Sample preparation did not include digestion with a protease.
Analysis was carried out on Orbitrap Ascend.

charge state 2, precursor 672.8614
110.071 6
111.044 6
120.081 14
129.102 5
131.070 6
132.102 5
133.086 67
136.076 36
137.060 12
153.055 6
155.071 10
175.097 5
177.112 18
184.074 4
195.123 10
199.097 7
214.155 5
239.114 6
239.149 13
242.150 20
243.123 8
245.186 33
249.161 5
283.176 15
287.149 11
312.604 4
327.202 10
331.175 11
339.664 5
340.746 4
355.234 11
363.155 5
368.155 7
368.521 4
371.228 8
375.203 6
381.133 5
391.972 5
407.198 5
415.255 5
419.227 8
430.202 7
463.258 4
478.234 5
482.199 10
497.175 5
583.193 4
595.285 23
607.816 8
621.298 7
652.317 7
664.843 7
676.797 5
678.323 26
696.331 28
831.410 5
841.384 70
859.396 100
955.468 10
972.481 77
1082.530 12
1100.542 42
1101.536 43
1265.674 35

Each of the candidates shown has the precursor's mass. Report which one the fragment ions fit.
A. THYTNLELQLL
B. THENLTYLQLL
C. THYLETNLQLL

B - THENLTYLQLL. Matching b and y ions: 7 for A, 11 for B and 7 for C.

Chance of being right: 0.99
Labelled peaks: {"859.40": "b7", "972.48": "b8", "841.38": "b7-H2O", "1101.54": "b9 13C", "1100.54": "b9", "136.08": "imm Y", "245.19": "y2", "696.33": "b6", "678.32": "b6-H2O", "595.29": "b5", "242.15": "internal LQ", "1082.53": "b9-H2O", "355.23": "y3-H2O", "482.20": "b4", "368.16": "b3", "430.20": "b7²⁺", "110.07": "imm H", "239.11": "b2", "132.10": "y1", "339.66": "b6-H2O²⁺", "478.23": "b8-NH3²⁺", "214.16": "internal LQ-CO"}